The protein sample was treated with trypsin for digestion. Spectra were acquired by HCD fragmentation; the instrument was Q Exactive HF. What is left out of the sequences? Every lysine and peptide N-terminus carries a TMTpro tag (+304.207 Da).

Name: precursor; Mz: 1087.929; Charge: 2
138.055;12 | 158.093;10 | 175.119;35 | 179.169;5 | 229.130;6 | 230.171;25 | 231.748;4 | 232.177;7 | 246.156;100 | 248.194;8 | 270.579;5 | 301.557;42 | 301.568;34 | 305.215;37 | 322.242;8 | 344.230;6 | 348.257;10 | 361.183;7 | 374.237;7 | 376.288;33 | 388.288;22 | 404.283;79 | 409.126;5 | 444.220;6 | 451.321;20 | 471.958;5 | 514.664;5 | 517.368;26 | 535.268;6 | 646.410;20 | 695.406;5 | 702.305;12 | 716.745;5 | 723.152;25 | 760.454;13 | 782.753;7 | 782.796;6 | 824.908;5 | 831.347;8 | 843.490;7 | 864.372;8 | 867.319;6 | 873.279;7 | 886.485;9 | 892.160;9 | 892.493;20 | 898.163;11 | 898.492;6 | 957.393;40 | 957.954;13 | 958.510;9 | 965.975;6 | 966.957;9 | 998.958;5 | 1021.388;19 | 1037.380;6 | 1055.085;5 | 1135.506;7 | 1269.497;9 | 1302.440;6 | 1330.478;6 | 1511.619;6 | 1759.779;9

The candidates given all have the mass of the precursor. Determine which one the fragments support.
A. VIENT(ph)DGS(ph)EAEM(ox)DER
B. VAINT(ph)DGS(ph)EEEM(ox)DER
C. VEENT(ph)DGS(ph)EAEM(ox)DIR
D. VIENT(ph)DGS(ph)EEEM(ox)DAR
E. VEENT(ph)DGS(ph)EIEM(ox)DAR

Answer: D
The number of matched b and y ions is 5 for A, 2 for B, 2 for C, 7 for D and 4 for E.

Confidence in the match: 0.99
Annotation:
- 175.119: y1
- 246.156: y2
- 361.183: y3
- 404.283: b1
- 517.368: b2
- 646.410: b3
- 760.454: b4
- 158.093: y1-NH3
- 229.130: y2-NH3
- 444.220: y4-CH4SO
- 702.305: y6-CH4SO
- 831.347: y7-CH4SO
- 1021.388: y9-H3PO4
- 843.490: b5-H3PO4
- 958.510: b6-H3PO4
- 376.288: a1
- 305.215: whole tag